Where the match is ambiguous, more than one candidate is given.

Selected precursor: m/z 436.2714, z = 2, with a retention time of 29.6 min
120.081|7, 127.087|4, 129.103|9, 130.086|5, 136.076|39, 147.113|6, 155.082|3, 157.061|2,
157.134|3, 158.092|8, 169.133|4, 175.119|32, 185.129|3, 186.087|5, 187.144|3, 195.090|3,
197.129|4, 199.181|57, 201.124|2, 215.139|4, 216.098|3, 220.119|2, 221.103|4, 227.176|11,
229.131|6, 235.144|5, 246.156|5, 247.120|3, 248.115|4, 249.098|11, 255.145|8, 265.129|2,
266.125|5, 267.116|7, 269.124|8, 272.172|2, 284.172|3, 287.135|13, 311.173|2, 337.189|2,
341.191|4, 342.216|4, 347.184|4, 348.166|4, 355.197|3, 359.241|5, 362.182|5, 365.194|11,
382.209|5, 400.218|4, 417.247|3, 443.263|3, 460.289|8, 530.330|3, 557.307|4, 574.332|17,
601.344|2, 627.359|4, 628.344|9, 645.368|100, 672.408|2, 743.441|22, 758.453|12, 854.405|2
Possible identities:
1. LIANTLAR - 0.50
2. LIANTIAR - 0.50
The I/L forms fit the peaks equally well.
Precursor neutral mass: 870.528 Da
Fragment assignments (first sequence): {"157.134": "internal IA-CO", "158.092": "y1-NH3", "175.119": "y1", "185.129": "internal IA", "186.087": "internal AN", "187.144": "internal TL-CO", "197.129": "internal TL-H2O", "199.181": "a2", "215.139": "internal TL", "216.098": "internal NT", "227.176": "b2", "229.131": "y2-NH3", "246.156": "y2", "269.124": "internal ANT-H2O", "287.135": "internal ANT", "342.216": "y3-NH3", "359.241": "y3", "400.218": "internal IANT", "443.263": "y4-NH3", "460.289": "y4", "557.307": "y5-NH3", "574.332": "y5", "627.359": "y6-H2O", "628.344": "y6-NH3", "645.368": "y6", "758.453": "y7"}

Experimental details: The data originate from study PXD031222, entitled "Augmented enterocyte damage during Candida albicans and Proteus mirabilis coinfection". The study covers Candida albicans and Proteus mirabilis HI4320. Sample conditions: strain: HI4320; medium: KBM cell culture medium; treatment: none (unconditioned medium); time: 5 h. For digestion, trypsin was used. These spectra were measured on Q Exactive HF.